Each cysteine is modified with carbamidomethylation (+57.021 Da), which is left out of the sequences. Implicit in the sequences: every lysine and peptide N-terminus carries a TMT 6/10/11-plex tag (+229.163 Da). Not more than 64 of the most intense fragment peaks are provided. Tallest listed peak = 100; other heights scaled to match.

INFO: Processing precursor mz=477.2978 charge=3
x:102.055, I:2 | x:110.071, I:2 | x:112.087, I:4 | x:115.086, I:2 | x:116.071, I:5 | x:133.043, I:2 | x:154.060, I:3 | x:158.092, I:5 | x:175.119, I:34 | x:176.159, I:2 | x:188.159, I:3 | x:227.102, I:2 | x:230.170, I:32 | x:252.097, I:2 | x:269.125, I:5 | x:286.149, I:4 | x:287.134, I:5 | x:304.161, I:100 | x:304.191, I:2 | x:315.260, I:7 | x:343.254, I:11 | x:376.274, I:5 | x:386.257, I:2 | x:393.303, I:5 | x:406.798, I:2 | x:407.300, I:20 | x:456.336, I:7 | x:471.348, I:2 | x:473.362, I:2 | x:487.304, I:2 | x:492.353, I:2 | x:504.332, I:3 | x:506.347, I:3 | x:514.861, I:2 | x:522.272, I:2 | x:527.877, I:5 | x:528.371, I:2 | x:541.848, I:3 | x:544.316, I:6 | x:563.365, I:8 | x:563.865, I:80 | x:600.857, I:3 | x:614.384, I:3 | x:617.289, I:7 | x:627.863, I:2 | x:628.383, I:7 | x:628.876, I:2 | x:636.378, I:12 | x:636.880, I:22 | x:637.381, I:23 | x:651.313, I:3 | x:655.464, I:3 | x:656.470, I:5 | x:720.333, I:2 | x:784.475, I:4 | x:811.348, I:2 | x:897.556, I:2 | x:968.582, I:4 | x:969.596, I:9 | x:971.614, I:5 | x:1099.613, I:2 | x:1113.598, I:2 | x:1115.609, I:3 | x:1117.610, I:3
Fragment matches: 175.119 y1 +R, 304.161 y2 +E, 617.289 y5 +PTD, 544.316 y7++ +LK, 343.254 b1 +I, 456.336 b2 +L, 407.300 b3++ +K, 506.347 b5++ +PT, 563.865 b6++ +D, 628.383 b7++ +E, 158.092 y1-NH3, 286.149 y2-H2O, 287.134 y2-NH3, 315.260 a1, 471.348 internal-LK, 102.055 Imm-E, 112.087 Imm-R-NH3, 230.170 whole tag
Sequence: ILKPTDER, firm, 99%
Mods: only the fixed ones
Chemical formula: C58[13C]8H114N14[15N]2O18
Calculated monoisotopic mass: 1428.8706 Da
Share of listed intensity explained: 64%
Bond coverage: 6 of 7
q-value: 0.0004
Measured neutral mass: 1428.872 Da
Stretches of unproven order: P4-T5

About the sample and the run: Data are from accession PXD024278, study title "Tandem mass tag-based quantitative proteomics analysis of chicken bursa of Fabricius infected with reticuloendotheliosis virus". Sample from Gallus gallus. Conditions of this sample: strain: specific-pathogen-free chicken; material: bursa of Fabricius; fraction: 5. enzyme=trypsin. MS2 spectra: HCD, acquired on Q Exactive Plus.